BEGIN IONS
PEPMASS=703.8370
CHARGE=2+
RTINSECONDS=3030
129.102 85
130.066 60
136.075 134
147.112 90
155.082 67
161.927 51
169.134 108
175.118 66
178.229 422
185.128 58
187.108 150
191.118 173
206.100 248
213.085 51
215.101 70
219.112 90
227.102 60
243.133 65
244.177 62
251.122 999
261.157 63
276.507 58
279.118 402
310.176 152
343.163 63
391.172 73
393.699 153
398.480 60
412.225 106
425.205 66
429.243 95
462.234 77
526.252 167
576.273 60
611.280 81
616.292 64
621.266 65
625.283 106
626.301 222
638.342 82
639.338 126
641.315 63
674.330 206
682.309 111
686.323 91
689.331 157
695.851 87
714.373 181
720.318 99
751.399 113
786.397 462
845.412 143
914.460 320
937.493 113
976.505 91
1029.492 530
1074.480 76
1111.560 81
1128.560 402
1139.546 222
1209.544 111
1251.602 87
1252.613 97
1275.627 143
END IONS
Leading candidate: MFVN(deam)GAFLTDYK
Conf.: confident, 99%
Next best: none
Elemental formula: C66H95N13O19S | Bonds covered: 10 of 11 | Source protein: Uncharacterized protein (I4F81_003466, A0ACC3BSA1) | Protein positions: 732-743 | Neutral mass: 1405.659 Da
Identified fragments: y1 at 147.112 | y2 at 310.176 | y3 at 425.205 | y4 at 526.252 | y5 at 639.338 | y6 at 786.397 | y6(2+) at 393.699 | y8 at 914.460 | y9 at 1029.492 | y10 at 1128.560 | y11 at 1275.627 | b2 at 279.118 | b6 at 621.266 | y1-H2O at 129.102 | a2 at 251.122 | VN(deam)-CO internal at 187.108 | AF-CO internal at 191.118 | VN(deam) internal at 215.101 | AF internal at 219.112 | VN(deam)GA internal at 343.163 | immonium Y at 136.075

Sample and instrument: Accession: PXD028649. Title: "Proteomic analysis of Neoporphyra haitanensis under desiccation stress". This sample is of Pyropia haitanensis origin. Freeze-dried thalli lysed in SDT buffer, acetone-precipitated, trypsin-digested, desalted; peptides fractionated and analysed by nano-LC (Easy-nLC 1200, PepMap C18) MS/MS on an Orbitrap Fusion Lumos; label-free quantification. Experimental condition: material: thalli; treatment: desiccation to 5% relative water content. enzyme=trypsin. Peptides were fragmented with HCD and the spectra were recorded on Orbitrap Fusion Lumos.